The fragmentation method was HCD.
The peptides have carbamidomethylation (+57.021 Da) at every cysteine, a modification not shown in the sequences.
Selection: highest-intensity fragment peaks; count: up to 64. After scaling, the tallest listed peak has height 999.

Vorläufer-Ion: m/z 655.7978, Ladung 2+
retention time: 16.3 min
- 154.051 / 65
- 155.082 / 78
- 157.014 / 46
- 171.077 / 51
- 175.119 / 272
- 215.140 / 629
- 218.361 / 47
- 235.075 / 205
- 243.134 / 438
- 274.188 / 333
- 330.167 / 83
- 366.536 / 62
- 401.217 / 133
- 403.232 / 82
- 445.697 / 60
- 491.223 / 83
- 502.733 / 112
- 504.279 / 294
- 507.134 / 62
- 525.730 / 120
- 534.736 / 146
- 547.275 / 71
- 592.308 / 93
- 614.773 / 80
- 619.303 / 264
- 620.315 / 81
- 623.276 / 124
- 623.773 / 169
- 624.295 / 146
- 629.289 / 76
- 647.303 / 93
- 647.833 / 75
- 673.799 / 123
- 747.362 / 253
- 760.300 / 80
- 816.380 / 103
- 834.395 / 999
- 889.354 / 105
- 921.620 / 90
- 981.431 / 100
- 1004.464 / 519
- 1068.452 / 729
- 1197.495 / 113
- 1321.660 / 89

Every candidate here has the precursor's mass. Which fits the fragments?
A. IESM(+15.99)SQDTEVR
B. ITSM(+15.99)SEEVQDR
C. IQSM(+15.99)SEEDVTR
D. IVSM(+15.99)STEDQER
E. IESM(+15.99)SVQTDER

A, that is, IESM(+15.99)SQDTEVR. The b and y ion matches total 14 for A, 3 for B, 3 for C, 2 for D and 10 for E.

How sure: 0.99
Ions assigned: 175.119 -> y_1+; 215.140 -> a_2+; 235.075 -> internal SM(+15.99); 243.134 -> b_2+; 274.188 -> y_2+; 330.167 -> b_3+; 403.232 -> y_3+; 491.223 -> y_8++; 502.733 -> y_9-CH4SO++; 504.279 -> y_4+; 525.730 -> y_9-H2O++; 534.736 -> y_9++; 619.303 -> y_5+; 747.362 -> y_6+; 816.380 -> y_7-H2O+; 834.395 -> y_7+; 981.431 -> y_8+; 1004.464 -> y_9-CH4SO+; 1068.452 -> y_9+; 1197.495 -> y_10+